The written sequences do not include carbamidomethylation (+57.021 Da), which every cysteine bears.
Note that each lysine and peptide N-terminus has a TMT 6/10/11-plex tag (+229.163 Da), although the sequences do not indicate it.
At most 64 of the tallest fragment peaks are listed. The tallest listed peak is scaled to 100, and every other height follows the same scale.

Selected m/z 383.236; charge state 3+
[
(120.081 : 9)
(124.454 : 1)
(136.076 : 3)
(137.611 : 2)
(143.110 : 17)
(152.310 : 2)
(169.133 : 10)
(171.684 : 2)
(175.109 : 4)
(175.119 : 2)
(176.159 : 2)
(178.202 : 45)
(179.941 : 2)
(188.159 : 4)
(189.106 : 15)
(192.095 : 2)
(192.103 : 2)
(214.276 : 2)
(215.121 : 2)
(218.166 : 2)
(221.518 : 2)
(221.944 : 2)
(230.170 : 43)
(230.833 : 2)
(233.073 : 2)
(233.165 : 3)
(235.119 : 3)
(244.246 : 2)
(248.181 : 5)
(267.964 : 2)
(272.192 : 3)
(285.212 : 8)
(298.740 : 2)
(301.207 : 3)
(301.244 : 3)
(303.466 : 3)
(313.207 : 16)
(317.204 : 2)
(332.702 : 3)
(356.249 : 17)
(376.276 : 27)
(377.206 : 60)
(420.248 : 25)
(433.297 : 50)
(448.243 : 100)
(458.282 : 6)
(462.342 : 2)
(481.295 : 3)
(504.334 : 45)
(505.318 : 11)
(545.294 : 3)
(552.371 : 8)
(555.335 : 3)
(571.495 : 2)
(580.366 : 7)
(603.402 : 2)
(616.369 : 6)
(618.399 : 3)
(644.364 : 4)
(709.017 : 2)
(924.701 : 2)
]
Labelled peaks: {"y1 +K": 376.276, "y2 +G": 433.297, "y3 +A": 504.334, "y4 +V": 603.402, "b1 +M(ox)": 377.206, "b2 +A": 448.243, "b3 +P": 545.294, "b4 +V": 644.364, "b3-CH4SO": 481.295, "b4-CH4SO": 580.366, "a2": 420.248, "a4": 616.369, "tag ion": 230.170}
Match: M(ox)APVAGK
Certainty: firm
Modifications: oxidation on M1
Calculated monoisotopic mass: 1146.6837 Da
Bonds covered: 6 of 6
Measured neutral mass: 1146.686 Da

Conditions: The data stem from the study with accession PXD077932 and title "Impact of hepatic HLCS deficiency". Biological source: Mus musculus. Sample details: run type: fraction series; material: liver; genotype: Hlcs floxed; time: 24 h fasted; tmt mix: eGFP-injected control and iCre-injected Hlcs liver knockout; fraction: 3. Digestion of the proteins employed trypsin. The instrument was Orbitrap Fusion Lumos, and the fragmentation method was HCD.